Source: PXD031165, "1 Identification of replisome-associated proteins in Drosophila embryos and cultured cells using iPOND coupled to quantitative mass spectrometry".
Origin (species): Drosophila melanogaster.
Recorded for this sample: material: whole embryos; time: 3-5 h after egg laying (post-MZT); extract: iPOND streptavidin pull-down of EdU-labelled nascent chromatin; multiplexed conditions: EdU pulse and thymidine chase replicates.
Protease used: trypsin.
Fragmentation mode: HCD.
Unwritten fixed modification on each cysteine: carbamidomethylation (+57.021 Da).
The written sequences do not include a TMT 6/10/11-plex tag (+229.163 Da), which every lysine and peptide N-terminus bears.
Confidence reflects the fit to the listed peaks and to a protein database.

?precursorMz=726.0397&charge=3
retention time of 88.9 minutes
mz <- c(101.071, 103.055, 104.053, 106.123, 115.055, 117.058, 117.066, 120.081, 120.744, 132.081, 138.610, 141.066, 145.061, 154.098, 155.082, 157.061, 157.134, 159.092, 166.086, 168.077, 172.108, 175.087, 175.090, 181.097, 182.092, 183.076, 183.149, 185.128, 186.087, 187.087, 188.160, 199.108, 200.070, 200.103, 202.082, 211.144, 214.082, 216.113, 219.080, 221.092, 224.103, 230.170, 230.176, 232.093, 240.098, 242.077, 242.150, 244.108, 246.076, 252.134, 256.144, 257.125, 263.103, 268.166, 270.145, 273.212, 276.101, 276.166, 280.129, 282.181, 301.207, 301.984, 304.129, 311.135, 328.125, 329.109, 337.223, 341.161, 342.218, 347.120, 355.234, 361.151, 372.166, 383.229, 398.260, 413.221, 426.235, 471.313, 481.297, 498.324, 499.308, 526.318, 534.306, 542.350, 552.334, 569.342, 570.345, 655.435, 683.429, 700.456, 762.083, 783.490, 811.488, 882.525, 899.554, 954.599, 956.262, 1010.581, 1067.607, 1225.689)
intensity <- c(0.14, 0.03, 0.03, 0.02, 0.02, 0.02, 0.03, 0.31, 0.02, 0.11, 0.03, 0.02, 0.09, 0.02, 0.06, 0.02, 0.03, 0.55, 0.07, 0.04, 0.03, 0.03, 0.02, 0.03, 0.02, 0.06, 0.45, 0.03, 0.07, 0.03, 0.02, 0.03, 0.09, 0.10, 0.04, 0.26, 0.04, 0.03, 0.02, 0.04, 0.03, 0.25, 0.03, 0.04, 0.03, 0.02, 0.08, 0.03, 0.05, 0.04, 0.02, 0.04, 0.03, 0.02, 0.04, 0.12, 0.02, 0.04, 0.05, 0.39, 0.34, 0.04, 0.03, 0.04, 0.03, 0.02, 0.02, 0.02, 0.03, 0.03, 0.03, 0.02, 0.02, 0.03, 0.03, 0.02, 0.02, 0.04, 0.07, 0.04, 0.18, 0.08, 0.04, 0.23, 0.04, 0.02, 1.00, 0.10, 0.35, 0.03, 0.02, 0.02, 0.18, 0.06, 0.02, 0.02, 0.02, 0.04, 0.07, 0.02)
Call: APTAIQAQGWPIAMSGSNF [99%]
Modified residues: only the fixed ones | Elemental formula: C95[13C]4H151N24[15N]O28S | Monoisotopic mass: 2175.0986 Da | Explained intensity: 80% | Cleavages seen: 11 of 18 | Cleavage: one end was not made by the enzyme | Stretches of unproven order: W10-S17
Ion assignments:
imm. Q 101.071
imm. M 104.053
int SG-CO 117.066
imm. F 120.081
int SG 145.061
int AI-CO 157.134
imm. W 159.092
y1+ 166.086
int QA-CO 172.108
int PT-H2O 181.097
int PI-CO 183.149
int AI 185.128
int QG 186.087
int PT 199.108
int QA 200.103
int SN 202.082
int PI 211.144
int SGS-H2O 214.082
int GW-CO 216.113
int MS 219.080
whole tag 230.170
int SGS 232.093
int IQ 242.150
int GW 244.108
int PTA-H2O 252.134
int AQG 257.125
y2-NH3+ 263.103
int PTA 270.145
a1+ 273.212
int MSG 276.101
y2+ 280.129
int PIA 282.181
b1+ 301.207
int GWP 341.161
int QGW 372.166
int PTAI 383.229
b2+ 398.260
int PIAM 413.221
a3+ 471.313
b3-H2O+ 481.297
b3+ 499.308
a4+ 542.350
b4-H2O+ 552.334
b4+ 570.345
a5+ 655.435
b5+ 683.429
a6+ 783.490
b6+ 811.488
b7+ 882.525
b8+ 1010.581
b9+ 1067.607